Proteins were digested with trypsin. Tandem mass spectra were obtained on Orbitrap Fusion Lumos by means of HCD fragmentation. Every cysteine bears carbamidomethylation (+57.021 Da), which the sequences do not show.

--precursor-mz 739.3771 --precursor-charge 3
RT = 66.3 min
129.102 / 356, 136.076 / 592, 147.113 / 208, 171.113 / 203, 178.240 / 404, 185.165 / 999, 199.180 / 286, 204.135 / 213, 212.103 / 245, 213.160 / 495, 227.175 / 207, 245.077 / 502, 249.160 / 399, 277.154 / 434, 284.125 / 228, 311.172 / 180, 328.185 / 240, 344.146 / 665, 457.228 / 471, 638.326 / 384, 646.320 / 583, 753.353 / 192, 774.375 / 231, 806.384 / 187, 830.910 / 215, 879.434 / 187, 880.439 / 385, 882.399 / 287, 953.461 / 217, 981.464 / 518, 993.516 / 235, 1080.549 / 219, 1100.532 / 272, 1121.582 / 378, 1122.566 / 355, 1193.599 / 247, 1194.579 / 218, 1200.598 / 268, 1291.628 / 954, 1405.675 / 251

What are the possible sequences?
{"IVDEVLAANPNVVEDYRN[Deamidated]GK": 0.98}

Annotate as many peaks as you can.
129.102 y1-H2O, 136.076 Imm-Y, 147.113 y1, 185.165 a2, 204.135 y2, 212.103 int(NP), 213.160 b2, 245.077 int(DE), 311.172 int(PNV), 328.185 b3, 344.146 int(VDE), 457.228 b4, 638.326 y5, 646.320 y11++, 753.353 y6, 774.375 y14++, 830.910 y15++, 880.439 y16++, 882.399 y7, 981.464 y8, 1080.549 y9, 1194.579 y10, 1291.628 y11, 1405.675 y12

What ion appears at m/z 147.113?
At m/z 147.113: y1, corresponding to the last residue (K), charge 1+.

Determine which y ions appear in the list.
y1, y2, y5, y6, y7, y8, y9, y10, y11, y12, y14, y15 and y16.

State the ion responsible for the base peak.
The identity of the m/z 185.165 peak is a2: the first 2 residues (IV), charge 1+, minus CO.